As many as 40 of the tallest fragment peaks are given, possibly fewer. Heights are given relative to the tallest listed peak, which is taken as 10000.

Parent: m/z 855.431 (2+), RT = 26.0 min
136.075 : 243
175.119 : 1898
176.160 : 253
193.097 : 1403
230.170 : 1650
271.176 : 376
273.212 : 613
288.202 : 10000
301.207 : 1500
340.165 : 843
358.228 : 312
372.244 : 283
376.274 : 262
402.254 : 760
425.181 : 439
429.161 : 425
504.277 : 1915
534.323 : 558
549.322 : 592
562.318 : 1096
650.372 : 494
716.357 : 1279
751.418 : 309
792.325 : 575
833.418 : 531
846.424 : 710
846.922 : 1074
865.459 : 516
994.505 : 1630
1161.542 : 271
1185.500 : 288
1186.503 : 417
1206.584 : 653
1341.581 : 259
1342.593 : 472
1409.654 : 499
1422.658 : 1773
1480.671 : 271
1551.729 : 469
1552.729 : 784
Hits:
- (tmt)-ATFTTNEPDTDIR: 0.99
PTMs: a TMT 6/10/11-plex tag on the N-terminus | Elemental formula: C70[13C]4H117N18[15N]O27 | Theoretical neutral mass: 1708.8471 Da | Explained intensity: 75% | Bonds covered: 10 of 12 | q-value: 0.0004 | Cleavage: one end was not made by the enzyme | Order not fixed by the main ion series: P8-D9, T10-D11
Ions assigned: 175.119 is y1, 230.170 is whole tag, 271.176 is y2-17, 273.212 is a1, 288.202 is y2, 301.207 is b1, 402.254 is b2, 429.161 is int. PDTD, 504.277 is y4, 549.322 is b3, 650.372 is b4, 716.357 is y6, 751.418 is b5, 846.424 is precursor-18(2+), 846.922 is precursor-17(2+), 865.459 is b6, 994.505 is b7, 1161.542 is y10, 1206.584 is b9, 1409.654 is y12, 1422.658 is b11

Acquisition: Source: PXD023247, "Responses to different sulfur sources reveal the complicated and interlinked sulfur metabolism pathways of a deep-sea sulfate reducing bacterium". The sample material stems from Oceanidesulfovibrio marinus. Recorded for this sample: run type: fraction series; strain: CS1; material: cells. For digestion, trypsin was used. The fragmentation method was HCD, and the measurements were made on Q Exactive Plus.